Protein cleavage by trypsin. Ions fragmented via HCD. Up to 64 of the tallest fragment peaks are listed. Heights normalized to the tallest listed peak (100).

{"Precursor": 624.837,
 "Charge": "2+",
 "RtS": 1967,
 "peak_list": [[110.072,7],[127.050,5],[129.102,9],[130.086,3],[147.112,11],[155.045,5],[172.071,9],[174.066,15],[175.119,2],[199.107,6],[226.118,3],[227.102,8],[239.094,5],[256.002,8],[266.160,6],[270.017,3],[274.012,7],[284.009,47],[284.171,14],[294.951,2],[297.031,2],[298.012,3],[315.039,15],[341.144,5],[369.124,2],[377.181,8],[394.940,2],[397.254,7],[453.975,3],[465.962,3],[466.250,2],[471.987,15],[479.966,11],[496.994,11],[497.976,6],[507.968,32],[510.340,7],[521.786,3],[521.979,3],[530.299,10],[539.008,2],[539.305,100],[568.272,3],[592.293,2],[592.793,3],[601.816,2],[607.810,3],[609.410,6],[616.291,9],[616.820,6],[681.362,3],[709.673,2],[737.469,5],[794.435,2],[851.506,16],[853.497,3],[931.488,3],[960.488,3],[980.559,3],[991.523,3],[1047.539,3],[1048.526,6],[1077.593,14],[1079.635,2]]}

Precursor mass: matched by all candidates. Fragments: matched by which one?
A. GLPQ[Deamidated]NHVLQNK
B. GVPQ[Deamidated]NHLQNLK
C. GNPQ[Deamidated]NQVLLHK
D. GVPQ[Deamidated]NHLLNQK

(C)

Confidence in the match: very high
What each peak is:
539.305 y_9^2
851.506 y_7
1077.593 y_9
284.171 y_2
147.112 y_1
172.071 b_2
129.102 y_1-18
397.254 y_3
110.072 Imm-H
510.340 y_4
266.160 y_2-18
609.410 y_5
737.469 y_6
341.144 internal NPQ[Deamidated]
155.045 b_2-17
980.559 y_8
130.086 y_1-17
568.272 internal PQ[Deamidated]NQV